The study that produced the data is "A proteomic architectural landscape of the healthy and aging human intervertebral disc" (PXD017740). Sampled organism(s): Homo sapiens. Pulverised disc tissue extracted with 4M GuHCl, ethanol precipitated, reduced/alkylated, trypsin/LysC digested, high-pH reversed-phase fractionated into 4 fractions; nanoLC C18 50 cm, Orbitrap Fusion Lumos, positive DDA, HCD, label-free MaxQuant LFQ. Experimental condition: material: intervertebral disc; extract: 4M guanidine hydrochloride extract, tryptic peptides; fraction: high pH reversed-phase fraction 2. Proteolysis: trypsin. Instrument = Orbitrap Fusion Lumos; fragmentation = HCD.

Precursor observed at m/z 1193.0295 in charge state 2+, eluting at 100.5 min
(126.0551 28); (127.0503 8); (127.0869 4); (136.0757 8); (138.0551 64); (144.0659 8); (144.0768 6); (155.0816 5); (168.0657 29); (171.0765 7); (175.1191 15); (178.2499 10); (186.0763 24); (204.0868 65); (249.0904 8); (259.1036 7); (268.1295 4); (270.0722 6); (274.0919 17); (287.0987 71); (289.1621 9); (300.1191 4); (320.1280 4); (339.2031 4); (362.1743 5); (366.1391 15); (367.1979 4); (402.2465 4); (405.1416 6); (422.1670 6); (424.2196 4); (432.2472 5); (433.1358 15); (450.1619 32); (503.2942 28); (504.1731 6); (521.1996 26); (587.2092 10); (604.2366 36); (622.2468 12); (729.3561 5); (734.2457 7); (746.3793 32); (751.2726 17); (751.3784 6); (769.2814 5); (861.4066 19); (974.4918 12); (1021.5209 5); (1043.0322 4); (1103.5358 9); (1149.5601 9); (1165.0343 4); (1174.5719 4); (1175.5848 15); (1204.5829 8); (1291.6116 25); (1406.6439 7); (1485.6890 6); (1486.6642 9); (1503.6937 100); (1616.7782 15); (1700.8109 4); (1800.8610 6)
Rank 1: (cam)-NDYATM(ox)LPDSTEIDQDTINR
Match confidence: 70%
Alternative assignments: none in contention
Precursor neutral mass: 2384.044 Da
Peaks accounted for:
(126.0551 28) unassigned; (127.0503 8) unassigned; (127.0869 4) unassigned; (136.0757 8) imm. Y; (138.0551 64) unassigned; (144.0659 8) unassigned; (144.0768 6) a1; (155.0816 5) unassigned; (168.0657 29) unassigned; (171.0765 7) unassigned; (175.1191 15) y1; (178.2499 10) unassigned; (186.0763 24) unassigned; (204.0868 65) unassigned; (249.0904 8) int(TM(ox)); (259.1036 7) a2; (268.1295 4) unassigned; (270.0722 6) b2-17; (274.0919 17) unassigned; (287.0987 71) b2; (289.1621 9) y2; (300.1191 4) int(PDS); (320.1280 4) int(ATM(ox)); (339.2031 4) unassigned; (362.1743 5) int(TM(ox)L); (366.1391 15) unassigned; (367.1979 4) unassigned; (402.2465 4) y3; (405.1416 6) unassigned; (422.1670 6) a3; (424.2196 4) unassigned; (432.2472 5) unassigned; (433.1358 15) b3-17; (450.1619 32) b3; (503.2942 28) y4; (504.1731 6) b4-17; (521.1996 26) b4; (587.2092 10) unassigned; (604.2366 36) b5-18; (622.2468 12) b5; (729.3561 5) y6-17; (734.2457 7) unassigned; (746.3793 32) y6; (751.2726 17) b6-18; (751.3784 6) unassigned; (769.2814 5) b6; (861.4066 19) y7; (974.4918 12) y8; (1021.5209 5) unassigned; (1043.0322 4) unassigned; (1103.5358 9) y9; (1149.5601 9) unassigned; (1165.0343 4) unassigned; (1174.5719 4) unassigned; (1175.5848 15) unassigned; (1204.5829 8) y10; (1291.6116 25) y11; (1406.6439 7) y12; (1485.6890 6) y13-18; (1486.6642 9) y13-17; (1503.6937 100) y13; (1616.7782 15) y14; (1700.8109 4) unassigned; (1800.8610 6) y16-64